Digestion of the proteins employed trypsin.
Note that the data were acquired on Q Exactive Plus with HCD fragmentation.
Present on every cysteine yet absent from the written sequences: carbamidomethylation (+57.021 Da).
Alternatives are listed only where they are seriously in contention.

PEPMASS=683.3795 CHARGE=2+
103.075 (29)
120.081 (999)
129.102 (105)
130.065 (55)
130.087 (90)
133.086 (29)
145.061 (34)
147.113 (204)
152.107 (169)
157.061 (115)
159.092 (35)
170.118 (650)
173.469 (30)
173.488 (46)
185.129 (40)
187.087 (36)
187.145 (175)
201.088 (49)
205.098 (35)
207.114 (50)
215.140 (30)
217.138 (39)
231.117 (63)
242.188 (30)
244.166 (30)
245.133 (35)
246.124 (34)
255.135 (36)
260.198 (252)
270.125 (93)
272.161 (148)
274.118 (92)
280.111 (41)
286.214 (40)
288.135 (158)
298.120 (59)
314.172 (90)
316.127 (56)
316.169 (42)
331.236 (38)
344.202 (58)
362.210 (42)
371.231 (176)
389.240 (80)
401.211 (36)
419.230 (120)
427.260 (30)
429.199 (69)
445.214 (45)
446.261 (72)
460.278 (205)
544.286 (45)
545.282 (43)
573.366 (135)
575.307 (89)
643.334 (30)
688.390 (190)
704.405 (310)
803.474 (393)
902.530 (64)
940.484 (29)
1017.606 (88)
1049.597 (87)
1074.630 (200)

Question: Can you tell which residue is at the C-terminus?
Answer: K (lysine).

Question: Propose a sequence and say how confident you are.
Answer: {"GSFGK(+86.04)VMLAELK": "90%"}

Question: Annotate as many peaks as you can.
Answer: 147.113 [y1+], 260.198 [y2+], 389.240 [y3+], 460.278 [y4+], 573.366 [y5+], 704.405 [y6+], 803.474 [y7+], 1017.606 [y8+], 1074.630 [y9+], 145.061 [b2+], 129.102 [y1-H2O+], 130.087 [y1-NH3+], 242.188 [y2-H2O+], 371.231 [y3-H2O+], 274.118 [b3-H2O+], 185.129 [int. LA], 201.088 [int. AE], 205.098 [int. FG], 217.138 [int. ML-CO], 231.117 [int. VM], 244.166 [int. GK(+86.04)-CO], 245.133 [int. ML], 272.161 [int. GK(+86.04)], 314.172 [int. LAE], 316.169 [int. MLA], 344.202 [int. VML], 419.230 [int. FGK(+86.04)], 427.260 [int. LAEL], 445.214 [int. MLAE], 120.081 [imm. F]

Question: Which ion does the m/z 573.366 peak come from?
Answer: What appears at m/z 573.366 is y5+, namely the last 5 residues (LAELK), charge 1+.